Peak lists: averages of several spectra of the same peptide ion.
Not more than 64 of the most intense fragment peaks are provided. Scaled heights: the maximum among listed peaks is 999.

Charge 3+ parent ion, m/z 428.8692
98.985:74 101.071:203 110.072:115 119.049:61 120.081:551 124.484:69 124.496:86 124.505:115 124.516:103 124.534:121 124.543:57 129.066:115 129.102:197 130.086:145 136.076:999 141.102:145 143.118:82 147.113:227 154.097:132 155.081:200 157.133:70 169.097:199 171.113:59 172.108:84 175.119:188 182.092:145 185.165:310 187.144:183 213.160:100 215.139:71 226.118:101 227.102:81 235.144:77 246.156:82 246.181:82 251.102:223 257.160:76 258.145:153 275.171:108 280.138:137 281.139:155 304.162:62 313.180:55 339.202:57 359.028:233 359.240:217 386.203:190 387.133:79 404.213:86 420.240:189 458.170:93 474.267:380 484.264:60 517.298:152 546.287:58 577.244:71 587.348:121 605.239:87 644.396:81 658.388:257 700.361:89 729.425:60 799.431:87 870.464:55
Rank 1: APEC[+57.0215]FYIEQK (confidence 99%)
Modified residues: carbamidomethylation on C4 | Monoisotopic mass: 1283.5856 Da | Explained intensity: 40% | Protein match: NADP-dependent malic enzyme (maeB, P76558) | Protein positions: 140-149 | Organism: Escherichia coli
Assignments: {"Imm-Q": 101.07, "Imm-F": 120.08, "y1-H2O": 129.10, "y1-NH3": 130.09, "Imm-Y": 136.08, "a2": 141.10, "y1": 147.11, "b2": 169.10, "y2-H2O": 257.16, "y2-NH3": 258.15, "y2": 275.17, "y3-H2O": 386.20, "PEC[+57.0215] internal": 387.13, "y3": 404.21, "b4": 458.17, "y4": 517.30, "a5": 577.24, "b5": 605.24}

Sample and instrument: This one is from Escherichia coli. Precursor fragmentation: HCD.